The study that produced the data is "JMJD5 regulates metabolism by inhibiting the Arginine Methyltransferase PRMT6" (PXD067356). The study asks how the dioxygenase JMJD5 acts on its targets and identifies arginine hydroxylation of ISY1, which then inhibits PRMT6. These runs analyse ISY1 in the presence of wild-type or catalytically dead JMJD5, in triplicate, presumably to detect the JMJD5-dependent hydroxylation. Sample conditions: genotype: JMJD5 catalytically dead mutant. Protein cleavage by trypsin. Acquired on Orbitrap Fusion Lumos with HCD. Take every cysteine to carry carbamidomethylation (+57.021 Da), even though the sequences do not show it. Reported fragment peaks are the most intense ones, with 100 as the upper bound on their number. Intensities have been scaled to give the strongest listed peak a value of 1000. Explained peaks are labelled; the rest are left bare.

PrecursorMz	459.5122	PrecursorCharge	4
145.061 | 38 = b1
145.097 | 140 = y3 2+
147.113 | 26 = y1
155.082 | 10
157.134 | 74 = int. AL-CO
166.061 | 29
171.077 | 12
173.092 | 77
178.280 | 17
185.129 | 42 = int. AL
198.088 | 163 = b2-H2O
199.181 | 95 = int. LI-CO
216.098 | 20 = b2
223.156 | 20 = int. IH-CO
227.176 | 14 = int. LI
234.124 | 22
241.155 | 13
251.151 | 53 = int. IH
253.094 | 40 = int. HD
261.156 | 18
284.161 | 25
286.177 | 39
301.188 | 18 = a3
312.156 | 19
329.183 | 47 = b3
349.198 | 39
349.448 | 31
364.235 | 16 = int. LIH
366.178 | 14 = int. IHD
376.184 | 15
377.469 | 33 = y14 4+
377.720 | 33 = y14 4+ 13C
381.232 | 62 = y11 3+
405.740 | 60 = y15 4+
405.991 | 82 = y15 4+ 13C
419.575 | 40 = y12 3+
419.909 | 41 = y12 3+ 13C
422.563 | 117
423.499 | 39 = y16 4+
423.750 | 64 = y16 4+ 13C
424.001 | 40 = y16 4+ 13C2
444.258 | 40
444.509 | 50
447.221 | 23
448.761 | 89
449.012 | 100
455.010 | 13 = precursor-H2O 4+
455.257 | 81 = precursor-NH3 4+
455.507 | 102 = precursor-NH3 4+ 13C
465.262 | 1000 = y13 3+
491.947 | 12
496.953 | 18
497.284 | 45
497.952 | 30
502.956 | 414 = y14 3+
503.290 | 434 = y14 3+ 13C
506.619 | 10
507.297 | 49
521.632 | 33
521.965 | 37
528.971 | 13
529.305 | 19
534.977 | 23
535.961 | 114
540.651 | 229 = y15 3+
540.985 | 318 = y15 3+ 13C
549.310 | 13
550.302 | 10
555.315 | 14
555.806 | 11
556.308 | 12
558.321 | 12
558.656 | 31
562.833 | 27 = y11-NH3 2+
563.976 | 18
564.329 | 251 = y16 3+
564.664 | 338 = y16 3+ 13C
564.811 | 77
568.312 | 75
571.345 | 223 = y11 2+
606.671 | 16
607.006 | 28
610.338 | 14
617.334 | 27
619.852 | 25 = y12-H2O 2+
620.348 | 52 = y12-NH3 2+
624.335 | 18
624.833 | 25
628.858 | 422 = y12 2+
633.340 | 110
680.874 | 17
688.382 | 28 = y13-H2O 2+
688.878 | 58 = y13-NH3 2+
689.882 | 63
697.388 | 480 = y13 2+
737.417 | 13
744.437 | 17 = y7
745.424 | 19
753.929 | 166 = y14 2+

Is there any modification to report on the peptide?
Yes. On the peptide: carbamylation on the N-terminus.

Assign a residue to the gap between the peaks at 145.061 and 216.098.
Here the gap is 71.037, a match for alanine (A) with its residue mass of 71.037.

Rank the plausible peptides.
[Carbamyl]-TALIHDGLARGIREAAK
Match confidence: 0.85
Next best: none found